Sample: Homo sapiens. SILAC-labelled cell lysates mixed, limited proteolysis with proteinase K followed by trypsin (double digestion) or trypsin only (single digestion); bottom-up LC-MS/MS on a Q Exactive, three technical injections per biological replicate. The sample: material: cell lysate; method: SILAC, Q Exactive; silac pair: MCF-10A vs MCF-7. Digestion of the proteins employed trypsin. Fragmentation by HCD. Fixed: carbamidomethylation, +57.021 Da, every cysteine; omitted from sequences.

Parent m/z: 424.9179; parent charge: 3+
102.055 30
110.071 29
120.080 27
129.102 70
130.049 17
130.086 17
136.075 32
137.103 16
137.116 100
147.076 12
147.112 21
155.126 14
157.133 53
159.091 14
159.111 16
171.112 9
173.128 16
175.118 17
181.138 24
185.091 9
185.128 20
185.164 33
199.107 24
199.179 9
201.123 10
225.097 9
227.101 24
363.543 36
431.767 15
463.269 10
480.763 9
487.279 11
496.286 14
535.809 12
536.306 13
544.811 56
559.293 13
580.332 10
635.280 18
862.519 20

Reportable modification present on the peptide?
No.

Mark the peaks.
147.11 (y1) | 862.52 (y7) | 431.77 (y7²⁺) | 496.29 (y8²⁺) | 544.81 (y9²⁺) | 363.54 (y9³⁺) | 580.33 (y10²⁺) | 185.13 (b2) | 129.10 (y1-H2O) | 130.09 (y1-NH3) | 487.28 (y8-H2O²⁺) | 535.81 (y9-H2O²⁺) | 536.31 (y9-NH3²⁺) | 157.13 (a2) | 102.06 (immonium E) | 120.08 (immonium F)

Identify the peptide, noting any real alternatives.
LAPEFAKRNVK (near certain, 99%)